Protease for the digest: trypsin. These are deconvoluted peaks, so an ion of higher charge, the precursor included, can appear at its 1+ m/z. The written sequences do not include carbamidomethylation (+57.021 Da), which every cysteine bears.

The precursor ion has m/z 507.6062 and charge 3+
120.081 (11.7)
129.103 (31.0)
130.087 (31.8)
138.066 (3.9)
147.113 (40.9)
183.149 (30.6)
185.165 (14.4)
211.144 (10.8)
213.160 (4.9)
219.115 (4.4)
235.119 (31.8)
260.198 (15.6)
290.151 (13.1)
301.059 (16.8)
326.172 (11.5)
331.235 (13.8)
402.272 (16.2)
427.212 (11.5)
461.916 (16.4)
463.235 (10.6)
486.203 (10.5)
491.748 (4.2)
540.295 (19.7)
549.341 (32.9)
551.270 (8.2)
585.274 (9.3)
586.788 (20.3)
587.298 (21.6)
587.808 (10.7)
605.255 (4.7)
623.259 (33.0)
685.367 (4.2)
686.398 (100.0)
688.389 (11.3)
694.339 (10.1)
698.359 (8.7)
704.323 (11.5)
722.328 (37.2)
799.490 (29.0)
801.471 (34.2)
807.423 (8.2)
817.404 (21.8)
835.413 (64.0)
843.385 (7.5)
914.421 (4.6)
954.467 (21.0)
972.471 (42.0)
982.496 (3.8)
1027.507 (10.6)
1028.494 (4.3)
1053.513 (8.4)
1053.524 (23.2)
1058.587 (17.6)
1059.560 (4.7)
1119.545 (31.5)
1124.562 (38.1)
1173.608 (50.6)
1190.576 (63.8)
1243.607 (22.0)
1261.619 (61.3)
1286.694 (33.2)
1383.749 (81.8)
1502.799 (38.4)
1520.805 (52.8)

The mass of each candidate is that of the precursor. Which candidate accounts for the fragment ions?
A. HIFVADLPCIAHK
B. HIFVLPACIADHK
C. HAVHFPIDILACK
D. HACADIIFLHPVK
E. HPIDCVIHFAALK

E: HPIDCVIHFAALK. b and y ions with a match: 3 for A, 2 for B, 2 for C, 2 for D and 20 for E.

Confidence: 0.99
Fragment ions:
* 120.081 = imm(F)
* 129.103 = y1-H2O
* 130.087 = y1-NH3
* 147.113 = y1
* 183.149 = internal PI-CO
* 185.165 = internal VI-CO
* 211.144 = internal PI
* 213.160 = internal VI
* 219.115 = internal FA
* 235.119 = b2
* 260.198 = y2
* 290.151 = internal FAA
* 326.172 = internal PID
* 331.235 = y3
* 402.272 = y4
* 427.212 = internal HFAA
* 463.235 = b4
* 486.203 = internal PIDC
* 549.341 = y5
* 551.270 = b9-H2O++
* 585.274 = internal PIDCV
* 586.788 = b10-H2O++
* 605.255 = b5-H2O
* 623.259 = b5
* 686.398 = y6
* 694.339 = a6
* 698.359 = internal PIDCVI
* 704.323 = b6-H2O
* 722.328 = b6
* 799.490 = y7
* 807.423 = a7
* 817.404 = b7-H2O
* 835.413 = b7
* 954.467 = b8-H2O
* 972.471 = b8
* 1058.587 = y9
* 1119.545 = b9
* 1173.608 = y10
* 1190.576 = b10
* 1243.607 = b11-H2O
* 1261.619 = b11
* 1286.694 = y11
* 1383.749 = y12
* 1520.805 = p